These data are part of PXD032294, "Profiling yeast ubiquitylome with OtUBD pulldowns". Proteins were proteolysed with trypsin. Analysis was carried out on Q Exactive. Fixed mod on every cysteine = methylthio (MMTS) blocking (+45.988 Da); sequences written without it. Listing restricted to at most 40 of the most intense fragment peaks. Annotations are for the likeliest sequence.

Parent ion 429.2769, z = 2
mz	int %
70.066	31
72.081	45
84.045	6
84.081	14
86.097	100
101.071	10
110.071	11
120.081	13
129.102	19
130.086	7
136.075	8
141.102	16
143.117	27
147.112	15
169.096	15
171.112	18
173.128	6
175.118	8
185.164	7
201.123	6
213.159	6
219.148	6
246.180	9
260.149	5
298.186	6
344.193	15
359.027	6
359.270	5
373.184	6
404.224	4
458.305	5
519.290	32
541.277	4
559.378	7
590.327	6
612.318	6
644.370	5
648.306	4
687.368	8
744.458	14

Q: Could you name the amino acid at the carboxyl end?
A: Residue: lysine (K).

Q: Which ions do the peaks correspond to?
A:
ion	m/z
y1	147.112
y2	246.180
y5	559.378
y7	744.458
b2	171.112
y1-18	129.102
y1-17	130.086
a2	143.117
internal TV-28	173.128
internal VI-28	185.164
internal TV	201.123
internal VI	213.159
immonium V	72.081
immonium Q-17	84.045
immonium K-17	84.081
immonium L/I	86.097
immonium Q	101.071

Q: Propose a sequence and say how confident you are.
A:
* LGQTVIVK	secure

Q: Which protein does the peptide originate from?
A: rRNA biogenesis protein RRP5 (RRP5, Q05022), residues 653 to 660.

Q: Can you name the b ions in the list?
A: b2.

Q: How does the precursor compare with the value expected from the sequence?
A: The theoretical m/z is 429.2764, which gives an error of +1.2 ppm.